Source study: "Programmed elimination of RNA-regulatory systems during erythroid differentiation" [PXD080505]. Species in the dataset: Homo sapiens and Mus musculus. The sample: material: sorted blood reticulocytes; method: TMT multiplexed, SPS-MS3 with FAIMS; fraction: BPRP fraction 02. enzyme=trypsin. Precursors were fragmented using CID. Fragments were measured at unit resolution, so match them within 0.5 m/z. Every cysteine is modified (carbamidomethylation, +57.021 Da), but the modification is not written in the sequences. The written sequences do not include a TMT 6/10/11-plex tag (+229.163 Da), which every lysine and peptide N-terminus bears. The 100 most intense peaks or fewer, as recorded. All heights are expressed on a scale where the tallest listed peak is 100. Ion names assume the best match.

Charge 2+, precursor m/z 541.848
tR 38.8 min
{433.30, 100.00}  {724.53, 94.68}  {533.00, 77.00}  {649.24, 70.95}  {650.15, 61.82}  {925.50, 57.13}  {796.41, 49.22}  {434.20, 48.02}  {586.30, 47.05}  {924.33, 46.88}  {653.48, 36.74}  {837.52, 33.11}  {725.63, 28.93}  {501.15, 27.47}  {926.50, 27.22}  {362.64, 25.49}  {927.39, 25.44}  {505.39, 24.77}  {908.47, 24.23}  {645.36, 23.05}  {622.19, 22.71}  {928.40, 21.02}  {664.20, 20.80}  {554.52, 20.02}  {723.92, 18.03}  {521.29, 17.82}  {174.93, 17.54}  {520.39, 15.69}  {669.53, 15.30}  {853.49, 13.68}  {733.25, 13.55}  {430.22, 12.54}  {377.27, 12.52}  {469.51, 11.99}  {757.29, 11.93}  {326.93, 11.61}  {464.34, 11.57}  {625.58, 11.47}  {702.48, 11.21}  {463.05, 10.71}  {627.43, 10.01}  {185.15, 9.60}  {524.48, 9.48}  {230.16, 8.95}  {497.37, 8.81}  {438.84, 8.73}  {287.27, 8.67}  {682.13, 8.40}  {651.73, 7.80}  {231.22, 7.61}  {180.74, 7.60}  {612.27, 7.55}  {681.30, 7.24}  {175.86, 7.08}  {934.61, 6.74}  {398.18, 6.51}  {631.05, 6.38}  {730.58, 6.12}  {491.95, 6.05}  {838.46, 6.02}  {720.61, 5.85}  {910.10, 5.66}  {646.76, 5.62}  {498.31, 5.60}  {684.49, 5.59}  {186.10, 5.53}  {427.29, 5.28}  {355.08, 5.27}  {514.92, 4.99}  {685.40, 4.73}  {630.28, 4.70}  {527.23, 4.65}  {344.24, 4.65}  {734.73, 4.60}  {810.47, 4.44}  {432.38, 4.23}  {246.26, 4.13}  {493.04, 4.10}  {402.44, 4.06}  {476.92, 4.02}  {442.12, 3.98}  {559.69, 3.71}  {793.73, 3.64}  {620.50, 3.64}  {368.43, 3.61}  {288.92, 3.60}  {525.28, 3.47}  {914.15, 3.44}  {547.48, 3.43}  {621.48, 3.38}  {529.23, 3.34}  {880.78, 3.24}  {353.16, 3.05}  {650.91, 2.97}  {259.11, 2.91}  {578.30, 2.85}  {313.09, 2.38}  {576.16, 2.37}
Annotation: 174.93 -> y1, 246.26 -> y2, 259.11 -> a1, 287.27 -> b1, 430.22 -> y4, 469.51 -> a3, 497.37 -> b3, 533.00 -> p-H2O++, 554.52 -> b4, 586.30 -> y6, 653.48 -> b5, 724.53 -> b6, 725.63 -> b6 isotope, 796.41 -> y8, 837.52 -> b7, 838.46 -> b7 isotope, 908.47 -> b8
Sequence: GPLGVALAR
Est. probability: 98%
Mods: only the fixed ones; Molecular formula: C46[13C]4H88N13[15N]O12; Theoretical neutral mass: 1081.6811 Da; Bonds covered: 7 of 8; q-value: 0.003; Protein's organism: Mus musculus; Observed mass: 1081.681 Da; Stretches of unproven order: P2-L3